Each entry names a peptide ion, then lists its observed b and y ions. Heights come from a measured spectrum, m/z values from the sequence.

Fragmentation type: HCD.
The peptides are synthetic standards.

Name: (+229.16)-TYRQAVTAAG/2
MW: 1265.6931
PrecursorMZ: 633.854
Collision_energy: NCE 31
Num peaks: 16
147.076 11 y2
218.114 5 y3
319.161 6 y4
331.218 4 b1
425.243 7 b5++
474.777 18 b6++
494.281 2 b2
525.301 44 b7++
560.819 87 b8++
596.338 100 b9++
650.382 4 b3
849.478 2 b5
936.490 4 y9
948.546 7 b6
1049.594 5 b7
1120.631 3 b8

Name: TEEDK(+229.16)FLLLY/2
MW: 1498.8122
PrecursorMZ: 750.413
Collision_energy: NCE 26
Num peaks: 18
182.081 12 y1
231.098 10 b2
295.165 62 y2
360.140 6 b3
408.249 9 y3
416.716 8 b5++
475.167 5 b4
490.250 20 b6++
546.792 53 b7++
603.334 100 b8++
659.876 37 b9++
832.425 28 b5
979.493 28 b6
1092.578 73 b7
1140.687 7 y7
1205.661 89 b8
1269.729 4 y8
1318.746 6 b9

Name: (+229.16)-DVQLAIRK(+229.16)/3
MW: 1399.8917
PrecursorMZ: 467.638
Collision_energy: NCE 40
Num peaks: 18
266.692 3 y2++
323.234 2 y3++
345.197 100 b1
358.753 4 y4++
376.276 83 y1
415.295 6 y5++
444.266 45 b2
479.324 9 y6++
528.858 68 y7++
532.377 2 y2
572.324 59 b3
685.408 29 b4
716.498 4 y4
756.445 21 b5
829.582 4 y5
869.529 7 b6
957.641 5 y6
1056.709 2 y7